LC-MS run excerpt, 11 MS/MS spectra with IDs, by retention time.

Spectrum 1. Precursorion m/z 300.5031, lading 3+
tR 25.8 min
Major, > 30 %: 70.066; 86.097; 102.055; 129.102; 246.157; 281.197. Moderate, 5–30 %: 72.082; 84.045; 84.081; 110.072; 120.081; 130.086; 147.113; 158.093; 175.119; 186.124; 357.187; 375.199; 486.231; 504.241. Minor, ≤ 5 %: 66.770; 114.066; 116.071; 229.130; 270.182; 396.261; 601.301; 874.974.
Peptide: GKLPEEAR [very strong, 99%]
Modified residues: none; Matched intensity: 77%
What each peak is: {"imm P": 70.07, "imm E-H2O": 84.05, "imm K-NH3": 84.08, "imm L/I": 86.10, "imm E": 102.06, "y1-NH3": 158.09, "y1": 175.12, "b2": 186.12, "y2-NH3": 229.13, "y2": 246.16, "b3-H2O": 281.20, "y3-H2O": 357.19, "y3": 375.20, "b4": 396.26, "y4-H2O": 486.23, "y4": 504.24, "y5": 601.30}

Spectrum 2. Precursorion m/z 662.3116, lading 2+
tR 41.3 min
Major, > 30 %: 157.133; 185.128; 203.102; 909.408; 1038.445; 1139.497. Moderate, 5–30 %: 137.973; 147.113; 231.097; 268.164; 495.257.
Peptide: AITEGNNENSFK [strong, 90%]
Modified residues: none; Matched intensity: 98%; Protein: High molecular weight rhoptry protein 3, putative (PBANKA_0416000, A0A509AKT5)
What each peak is: {"y1": 147.11, "a2": 157.13, "b2": 185.13, "internal-TE-CO": 203.10, "internal-TE": 231.10, "b3-H2O": 268.16, "y4": 495.26, "y8": 909.41, "y9": 1038.45, "y10": 1139.50}

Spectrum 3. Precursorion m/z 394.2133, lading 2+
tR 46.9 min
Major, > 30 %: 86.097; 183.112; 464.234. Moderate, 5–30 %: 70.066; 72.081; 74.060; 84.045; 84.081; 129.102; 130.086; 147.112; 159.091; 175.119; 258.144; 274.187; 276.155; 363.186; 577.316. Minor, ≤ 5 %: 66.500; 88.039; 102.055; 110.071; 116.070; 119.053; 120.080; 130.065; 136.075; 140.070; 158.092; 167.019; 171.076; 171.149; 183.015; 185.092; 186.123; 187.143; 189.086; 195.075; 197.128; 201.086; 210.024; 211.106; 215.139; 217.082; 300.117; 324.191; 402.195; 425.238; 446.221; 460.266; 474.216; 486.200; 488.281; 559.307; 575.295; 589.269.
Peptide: (pyro)-QVLTSEK [very strong, 99%]
Modified residues: cyclisation to pyroglutamate on the N-terminus; Matched intensity: 77%
What each peak is: {"imm V": 72.08, "imm T": 74.06, "a1": 84.05, "imm K-NH3": 84.08, "imm L/I": 86.10, "imm E": 102.06, "y1-H2O": 129.10, "y1-NH3": 130.09, "y1": 147.11, "internal-TS-H2O": 171.08, "a2": 183.11, "internal-LT-CO": 187.14, "internal-TS": 189.09, "internal-LT-H2O": 197.13, "b2": 211.11, "internal-LT": 215.14, "internal-SE": 217.08, "y2-H2O": 258.14, "y2": 276.16, "b3": 324.19, "y3": 363.19, "b4": 425.24, "y4-H2O": 446.22, "y4": 464.23, "y5-H2O": 559.31, "y5": 577.32}

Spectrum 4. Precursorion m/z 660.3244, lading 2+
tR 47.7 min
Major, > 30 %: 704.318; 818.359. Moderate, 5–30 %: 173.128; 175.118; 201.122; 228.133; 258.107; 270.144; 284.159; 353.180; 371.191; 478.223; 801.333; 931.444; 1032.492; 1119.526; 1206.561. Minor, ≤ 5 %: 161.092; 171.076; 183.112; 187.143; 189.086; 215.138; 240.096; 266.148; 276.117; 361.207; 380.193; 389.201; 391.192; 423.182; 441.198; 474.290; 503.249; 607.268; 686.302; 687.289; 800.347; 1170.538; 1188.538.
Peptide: ISSTLNPESTDR [very strong, 99%]
Modified residues: none; Matched intensity: 93%; Protein: Exported protein IBIS1 (PBANKA_1365500, A0A509AT96)
What each peak is: {"internal-ST-CO": 161.09, "internal-ST-H2O": 171.08, "a2": 173.13, "y1": 175.12, "b2-H2O": 183.11, "internal-TL-CO": 187.14, "internal-ST": 189.09, "b2": 201.12, "internal-TL": 215.14, "internal-LN": 228.13, "internal-SST-H2O": 258.11, "b3-H2O": 270.14, "internal-SST": 276.12, "a4": 361.21, "b4-H2O": 371.19, "b4": 389.20, "y3": 391.19, "y4": 478.22, "y5": 607.27, "y6-H2O": 686.30, "y6-NH3": 687.29, "y6": 704.32, "y7-H2O": 800.35, "y7-NH3": 801.33, "y7": 818.36, "y8": 931.44, "y9": 1032.49, "y10": 1119.53, "y11-H2O": 1188.54, "y11": 1206.56}

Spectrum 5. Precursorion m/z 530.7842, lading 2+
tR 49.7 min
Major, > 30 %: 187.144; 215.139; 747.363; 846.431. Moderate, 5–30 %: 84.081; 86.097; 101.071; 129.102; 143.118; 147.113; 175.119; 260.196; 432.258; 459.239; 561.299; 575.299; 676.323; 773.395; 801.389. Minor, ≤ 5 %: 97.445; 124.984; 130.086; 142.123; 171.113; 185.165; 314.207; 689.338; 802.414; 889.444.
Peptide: TLVADESVAR [very strong, 99%]
Modified residues: none; Matched intensity: 78%; Protein: Heat shock protein 110, putative (PBANKA_1219300, A0A509AQB3)
What each peak is: {"imm L/I": 86.10, "internal-VA-CO": 143.12, "internal-VA": 171.11, "y1": 175.12, "a2": 187.14, "b2": 215.14, "b3": 314.21, "y4": 432.26, "y5": 561.30, "y6": 676.32, "y7": 747.36, "y8": 846.43}

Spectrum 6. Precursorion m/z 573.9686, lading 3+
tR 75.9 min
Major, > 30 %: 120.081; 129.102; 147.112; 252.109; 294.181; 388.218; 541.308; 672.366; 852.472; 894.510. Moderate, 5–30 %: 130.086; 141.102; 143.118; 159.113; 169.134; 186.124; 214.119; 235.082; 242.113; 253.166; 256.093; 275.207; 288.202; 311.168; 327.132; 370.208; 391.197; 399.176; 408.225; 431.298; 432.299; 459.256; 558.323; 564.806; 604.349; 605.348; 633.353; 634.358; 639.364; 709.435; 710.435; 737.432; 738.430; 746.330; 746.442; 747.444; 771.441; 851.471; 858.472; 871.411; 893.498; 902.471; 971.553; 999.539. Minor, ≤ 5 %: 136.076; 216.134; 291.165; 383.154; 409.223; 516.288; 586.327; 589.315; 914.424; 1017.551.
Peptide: QTEKFEVSVNVAPGSK [very strong, 99%]
Modified residues: none; Matched intensity: 37%
What each peak is: {"imm F": 120.08, "y1-H2O": 129.10, "y1-NH3": 130.09, "y1": 147.11, "y2-H2O": 216.13, "internal-PGS": 242.11, "y3": 291.17, "y4-H2O": 370.21, "y4": 388.22, "y5": 459.26, "y6": 558.32, "y7": 672.37, "b6-NH3": 746.33, "y8": 771.44, "y9": 858.47}

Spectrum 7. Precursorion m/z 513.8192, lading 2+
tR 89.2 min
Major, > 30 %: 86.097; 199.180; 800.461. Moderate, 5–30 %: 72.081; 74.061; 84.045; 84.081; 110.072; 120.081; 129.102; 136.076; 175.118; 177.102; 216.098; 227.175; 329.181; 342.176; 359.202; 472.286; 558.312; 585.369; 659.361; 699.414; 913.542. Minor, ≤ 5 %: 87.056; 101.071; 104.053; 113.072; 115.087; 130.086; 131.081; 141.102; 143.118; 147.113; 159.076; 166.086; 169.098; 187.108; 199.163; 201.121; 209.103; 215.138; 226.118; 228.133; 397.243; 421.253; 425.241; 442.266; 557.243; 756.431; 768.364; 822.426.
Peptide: IITNILPSR [very strong, 99%]
Modified residues: none; Matched intensity: 66%; Protein: 40S ribosomal protein S15A, putative (PBANKA_0414600, A0A509AID7)
What each peak is: {"imm T": 74.06, "imm L/I": 86.10, "imm N": 87.06, "y1": 175.12, "a2": 199.18, "internal-IT": 215.14, "internal-TN": 216.10, "b2": 227.18, "y4-NH3^2+": 228.13, "internal-ITN": 329.18, "y3-NH3": 342.18, "y3": 359.20, "b4-NH3": 425.24, "b4": 442.27, "y4": 472.29, "y5": 585.37, "y6": 699.41, "y7": 800.46, "y8": 913.54}

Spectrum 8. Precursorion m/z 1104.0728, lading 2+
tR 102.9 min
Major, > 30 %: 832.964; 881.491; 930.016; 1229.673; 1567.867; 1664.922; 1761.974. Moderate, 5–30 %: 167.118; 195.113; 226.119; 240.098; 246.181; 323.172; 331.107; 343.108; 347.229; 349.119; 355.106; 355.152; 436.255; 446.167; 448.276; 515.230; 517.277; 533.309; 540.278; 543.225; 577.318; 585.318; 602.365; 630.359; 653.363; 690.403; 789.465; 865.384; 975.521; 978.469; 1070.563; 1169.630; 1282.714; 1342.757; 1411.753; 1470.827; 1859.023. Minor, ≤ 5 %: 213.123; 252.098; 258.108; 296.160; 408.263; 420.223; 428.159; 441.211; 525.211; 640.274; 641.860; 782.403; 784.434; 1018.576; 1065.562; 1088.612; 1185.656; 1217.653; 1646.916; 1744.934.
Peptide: TSC(cam)PPPPQIPNTQVIETTVK [very strong, 99%]
Modified residues: carbamidomethylation on C3; Matched intensity: 86%
What each peak is: {"internal-PP-CO": 167.12, "internal-PP": 195.11, "internal-PQ": 226.12, "y2": 246.18, "internal-PPQ": 323.17, "b3-H2O": 331.11, "y3": 347.23, "b3": 349.12, "internal-PPPQ": 420.22, "b4-H2O": 428.16, "internal-PPQI": 436.26, "internal-PNTQ": 441.21, "b4": 446.17, "y4": 448.28, "a5": 515.23, "internal-PPPPQ": 517.28, "b5-H2O": 525.21, "internal-PPPQI": 533.31, "internal-PNTQV": 540.28, "b5": 543.23, "y5": 577.32, "internal-PPPPQI": 630.36, "b6": 640.27, "internal-PNTQVI": 653.36, "y6": 690.40, "y14^2+": 784.43, "y7": 789.47, "y15^2+": 832.96, "b8": 865.38, "y16^2+": 881.49, "y17^2+": 930.02, "b9": 978.47, "y9": 1018.58, "y11": 1229.67, "y12": 1342.76, "y13": 1470.83, "y14": 1567.87, "y15-H2O": 1646.92, "y15": 1664.92, "y16-NH3": 1744.93, "y16": 1761.97, "y17": 1859.02}

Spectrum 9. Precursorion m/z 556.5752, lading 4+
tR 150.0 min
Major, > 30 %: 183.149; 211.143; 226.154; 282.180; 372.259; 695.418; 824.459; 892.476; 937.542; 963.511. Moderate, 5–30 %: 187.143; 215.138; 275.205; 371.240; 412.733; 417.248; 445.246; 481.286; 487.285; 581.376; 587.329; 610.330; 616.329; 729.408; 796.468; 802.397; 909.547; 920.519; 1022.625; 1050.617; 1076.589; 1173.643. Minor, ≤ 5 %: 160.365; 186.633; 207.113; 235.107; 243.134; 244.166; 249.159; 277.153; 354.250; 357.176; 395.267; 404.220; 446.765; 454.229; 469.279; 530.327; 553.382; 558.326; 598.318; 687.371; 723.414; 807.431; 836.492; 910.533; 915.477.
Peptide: TLRPLNELLPLAYIEDPKK [very strong, 99%]
Modified residues: none; Matched intensity: 93%
What each peak is: {"internal-PL-CO": 183.15, "y3^2+": 186.63, "a2": 187.14, "internal-AY-CO": 207.11, "internal-PL": 211.14, "b2": 215.14, "internal-PK": 226.15, "internal-AY": 235.11, "internal-EL": 243.13, "internal-YI-CO": 249.16, "y2": 275.21, "internal-YI": 277.15, "internal-PLA": 282.18, "y3-H2O": 354.25, "internal-LNE": 357.18, "b3": 371.24, "y3": 372.26, "internal-LPLA": 395.27, "b7-NH3^2+": 404.22, "b7^2+": 412.73, "internal-PLAY": 445.25, "internal-PLNE": 454.23, "b8^2+": 469.28, "internal-RPLN": 481.29, "y4": 487.29, "a5": 553.38, "internal-PLAYI": 558.33, "b5": 581.38, "y10^2+": 587.33, "y5-H2O": 598.32, "y5": 616.33, "internal-PLAYIE": 687.37, "b6": 695.42, "y6": 729.41, "a7": 796.47, "b7-NH3": 807.43, "b7": 824.46, "y7": 892.48, "a8": 909.55, "b8-NH3": 920.52, "b8": 937.54, "y8": 963.51, "a9": 1022.63, "b9": 1050.62, "y9": 1076.59, "y10": 1173.64}

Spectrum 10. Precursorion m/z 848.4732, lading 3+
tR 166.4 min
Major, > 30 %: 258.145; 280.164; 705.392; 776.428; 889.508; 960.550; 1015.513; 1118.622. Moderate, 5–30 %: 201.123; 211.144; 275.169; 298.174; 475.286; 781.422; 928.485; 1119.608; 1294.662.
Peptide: NPDKNIVFSPLSISAALAVMSLGAK [strong, 90%]
Modified residues: none; Matched intensity: 98%
What each peak is: {"y2-NH3": 201.12, "internal-PL": 211.14, "y3-NH3": 258.15, "y3": 275.17, "internal-SPL-H2O": 280.16, "internal-SPL": 298.17, "y5": 475.29, "y7": 705.39, "y8": 776.43, "b7": 781.42, "y9": 889.51, "b8": 928.49, "y10": 960.55, "b9": 1015.51, "y12": 1118.62, "b12-H2O": 1294.66}

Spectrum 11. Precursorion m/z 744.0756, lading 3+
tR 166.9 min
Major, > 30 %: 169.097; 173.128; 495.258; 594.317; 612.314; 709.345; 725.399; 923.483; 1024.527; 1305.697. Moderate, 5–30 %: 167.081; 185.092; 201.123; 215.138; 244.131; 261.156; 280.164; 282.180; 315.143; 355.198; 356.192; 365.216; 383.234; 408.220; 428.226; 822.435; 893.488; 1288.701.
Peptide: SLPSLGWALPALTTLDVSFNK [very strong, 99%]
Modified residues: none; Matched intensity: 83%
What each peak is: {"internal-PS-H2O": 167.08, "internal-PA": 169.10, "a2": 173.13, "internal-PS": 185.09, "b2": 201.12, "internal-LT": 215.14, "y2-NH3": 244.13, "y2": 261.16, "b3-H2O": 280.16, "internal-ALP": 282.18, "internal-GWA": 315.14, "internal-PSLG": 355.20, "y3": 408.22, "internal-LGWA": 428.23, "y4": 495.26, "y5": 594.32, "internal-PSLGWA": 612.31, "y6": 709.35, "y7": 822.44, "y8": 923.48, "y9": 1024.53, "y12": 1305.70}

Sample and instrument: Proteolysis: trypsin. The data come from Q Exactive Plus.